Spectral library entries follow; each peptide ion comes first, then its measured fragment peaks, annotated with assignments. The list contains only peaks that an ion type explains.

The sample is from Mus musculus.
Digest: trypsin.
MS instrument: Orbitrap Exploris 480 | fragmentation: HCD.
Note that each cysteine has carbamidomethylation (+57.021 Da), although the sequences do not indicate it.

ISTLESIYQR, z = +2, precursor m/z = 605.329
136.076=39 Y immonium
161.092=4 internal-ST-CO
173.128=42 a2
175.119=23 y1
183.113=9 b2-H2O
187.144=27 internal-TL-CO
189.087=6 internal-ST
197.129=8 internal-TL-H2O
201.123=28 b2
215.140=15 internal-TL
217.082=5 internal-ES
243.135=7 internal-LE
284.161=37 b3-H2O
302.172=8 b3
431.212=6 internal-STLE
449.218=4 y3-NH3
454.743=4 y7++
466.240=24 y3
496.268=9 y8-H2O++
496.759=5 y8-NH3++
579.323=12 y4
666.356=75 y5
777.389=8 y6-H2O
795.401=100 y6
890.483=9 y7-H2O
907.471=6 b8
908.483=42 y7
991.518=4 y8-H2O
1009.531=52 y8
1078.549=7 y9-H2O
1096.568=46 y9
P(correct): 99%

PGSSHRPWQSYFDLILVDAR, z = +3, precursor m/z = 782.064
110.071=10 H immonium
120.081=62 F immonium
136.076=100 Y immonium
155.081=7 b2
175.119=8 y1
246.156=43 y2
361.184=7 y3
460.249=7 y4
517.251=11 b9++
551.761=6 b10-H2O++
560.770=13 b10++
573.338=26 y5
622.304=10 b6
633.296=6 b11-H2O++
633.799=7 b11-H2O++ isotope
642.302=11 b11++
686.422=18 y6
715.838=8 b12++
773.353=40 b13++
776.058=5 precursor-H2O+++
776.398=10 precursor-NH3+++
799.507=14 y7
829.891=22 b14++
886.434=14 b15++
914.530=18 y8
940.002=5 y15++
1008.528=5 y16++
1061.603=16 y9
1095.553=5 y18++
1124.084=10 y19++
1224.659=5 y10
1311.692=8 y11
P(correct): 99%

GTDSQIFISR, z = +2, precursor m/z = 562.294
120.081=6 F immonium
131.082=28 a2
141.066=30 b2-H2O
159.077=24 b2
173.128=3 internal-IS-CO
175.071=4 internal-DS-CO
175.119=19 y1
199.072=4 internal-TD-H2O
201.123=11 internal-IS
203.067=11 internal-DS
216.098=16 internal-SQ
217.082=5 internal-TD
245.126=5 y2-NH3
256.093=24 b3-H2O
261.160=3 internal-IF
262.151=33 y2
274.104=8 b3
313.116=7 internal-DSQ-H2O
331.125=7 internal-DSQ
343.127=7 b4-H2O
361.136=11 b4
375.237=27 y3
471.185=7 b5-H2O
489.197=7 b5
504.291=3 y4-H2O
522.304=100 y4
553.286=12 precursor-H2O++
553.780=5 precursor-NH3++
554.280=7 precursor-NH3++ isotope
584.267=4 b6-H2O
602.282=4 b6
635.388=91 y5
746.419=8 y6-NH3
749.348=3 b7
763.447=40 y6
832.466=4 y7-H2O
833.447=7 y7-NH3
850.479=48 y7
947.498=6 y8-H2O
948.484=8 y8-NH3
965.507=51 y8
P(correct): 99%

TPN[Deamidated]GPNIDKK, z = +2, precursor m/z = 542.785
127.086=3 internal-GP-CO
129.102=38 y1-H2O
130.086=12 y1-NH3
147.113=27 y1
155.082=4 internal-GP
171.113=31 a2
185.093=3 internal-PN[Deamidated]-CO
199.108=22 b2
212.104=2 internal-PN
213.086=12 internal-PN[Deamidated]
244.130=3 internal-DK
257.198=3 y2-H2O
270.109=4 internal-PN[Deamidated]G
275.208=44 y2
296.125=2 b3-H2O
314.134=16 b3
357.709=5 y6++
386.222=10 y7++
390.236=7 y3
434.731=4 y8-H2O++
435.221=3 y8-NH3++
440.213=5 internal-PNID
443.735=38 y8++
469.736=2 b9++
483.257=19 y9-H2O++
492.262=100 y9++
503.319=3 y4
533.778=24 precursor-H2O++
617.362=2 y5
695.342=4 b7
714.414=14 y6
753.430=2 y7-H2O
771.436=36 y7
810.363=20 b8
868.455=8 y8-H2O
886.463=65 y8
938.454=6 b9
983.514=6 y9
P(correct): 99%